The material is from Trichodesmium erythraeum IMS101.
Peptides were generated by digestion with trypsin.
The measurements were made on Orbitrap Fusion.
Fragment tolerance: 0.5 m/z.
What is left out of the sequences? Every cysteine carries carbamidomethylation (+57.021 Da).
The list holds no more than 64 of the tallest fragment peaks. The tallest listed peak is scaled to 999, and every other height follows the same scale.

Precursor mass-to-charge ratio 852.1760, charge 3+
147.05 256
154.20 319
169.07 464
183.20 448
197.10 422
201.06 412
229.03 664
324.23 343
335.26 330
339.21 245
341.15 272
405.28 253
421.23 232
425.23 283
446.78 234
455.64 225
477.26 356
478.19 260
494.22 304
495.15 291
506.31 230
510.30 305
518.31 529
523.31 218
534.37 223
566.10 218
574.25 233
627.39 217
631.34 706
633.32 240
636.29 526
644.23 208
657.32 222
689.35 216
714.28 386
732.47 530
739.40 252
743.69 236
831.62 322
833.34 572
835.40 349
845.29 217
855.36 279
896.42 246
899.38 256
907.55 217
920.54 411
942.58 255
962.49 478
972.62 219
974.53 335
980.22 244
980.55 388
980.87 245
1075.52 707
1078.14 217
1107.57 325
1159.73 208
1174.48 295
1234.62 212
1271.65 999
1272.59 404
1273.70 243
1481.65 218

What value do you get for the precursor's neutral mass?
Applying (m/z − 1.00728) × 3 yields 2553.506 Da.

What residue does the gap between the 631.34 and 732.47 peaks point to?
Gap: 101.13 | Match: threonine (T) | Residue mass: 101.05

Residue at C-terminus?
Residue: lysine (K).

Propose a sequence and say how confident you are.
VELPPPLLLTPLPVLETTGNSLLK (99%)

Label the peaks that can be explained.
147.05 = y1, 201.06 = a2, 229.03 = b2, 574.25 = y5, 627.39 = y12-H2O(2+), 631.34 = y6, 633.32 = b6, 636.29 = y12(2+), 732.47 = y7, 833.34 = y8, 962.49 = y9, 972.62 = b9, 1075.52 = y10, 1107.57 = y21(2+), 1174.48 = y11, 1271.65 = y12, 1272.59 = y12 M+1, 1481.65 = y14

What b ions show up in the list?
b2, b6 and b9.

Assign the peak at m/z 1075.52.
m/z 1075.52 is labelled y10, which refers to the last 10 residues (LETTGNSLLK), charge 1+.